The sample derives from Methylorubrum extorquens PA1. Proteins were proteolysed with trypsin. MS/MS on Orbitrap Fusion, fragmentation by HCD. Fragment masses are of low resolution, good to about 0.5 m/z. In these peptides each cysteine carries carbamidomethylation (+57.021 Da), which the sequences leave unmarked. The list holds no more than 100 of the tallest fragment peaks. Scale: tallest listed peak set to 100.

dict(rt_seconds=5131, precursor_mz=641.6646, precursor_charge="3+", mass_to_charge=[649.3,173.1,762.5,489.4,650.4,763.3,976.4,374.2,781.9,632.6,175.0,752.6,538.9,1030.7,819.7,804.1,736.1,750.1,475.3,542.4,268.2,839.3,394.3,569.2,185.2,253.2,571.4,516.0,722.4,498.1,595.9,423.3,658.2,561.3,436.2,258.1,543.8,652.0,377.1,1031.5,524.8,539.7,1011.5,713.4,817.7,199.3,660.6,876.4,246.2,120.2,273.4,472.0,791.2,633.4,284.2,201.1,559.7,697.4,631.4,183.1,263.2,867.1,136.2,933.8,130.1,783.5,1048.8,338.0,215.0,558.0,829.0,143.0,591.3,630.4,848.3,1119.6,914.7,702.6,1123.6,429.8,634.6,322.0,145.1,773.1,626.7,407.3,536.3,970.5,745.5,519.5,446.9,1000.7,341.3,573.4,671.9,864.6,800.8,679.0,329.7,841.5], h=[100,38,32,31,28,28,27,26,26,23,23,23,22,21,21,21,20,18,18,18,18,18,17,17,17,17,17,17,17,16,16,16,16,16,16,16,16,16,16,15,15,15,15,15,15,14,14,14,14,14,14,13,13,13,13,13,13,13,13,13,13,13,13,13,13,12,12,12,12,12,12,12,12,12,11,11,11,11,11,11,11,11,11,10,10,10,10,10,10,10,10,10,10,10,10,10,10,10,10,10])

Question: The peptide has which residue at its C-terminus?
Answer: Arginine [R].

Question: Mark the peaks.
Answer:
175.0,y1 +R
246.2,y2 +A
374.2,y4 +GA
489.4,y5 +D
649.3,y6 +C
762.5,y7 +L
976.4,y9 +TI
791.2,y15 2+
819.7,y16 2+ +G
173.1,b1 +[Carbamyl]-E
848.3,b8
524.8,b10 2+ +VT
804.1,b15 2+
268.2,b2-H2O
145.1,a1
258.1,a2
650.4,y6 isotope

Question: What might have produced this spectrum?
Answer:
1. [Carbamyl]-ELGPGHTIVTILCDGAAR: highly likely, 90%

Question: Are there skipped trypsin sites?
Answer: No, none.

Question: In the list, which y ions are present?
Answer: y1, y2, y4, y5, y6, y7, y9, y15 and y16.

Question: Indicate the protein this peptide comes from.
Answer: Cysteine synthase A (KEC54_08120, A0AAX3WJ01), residues 297 to 314.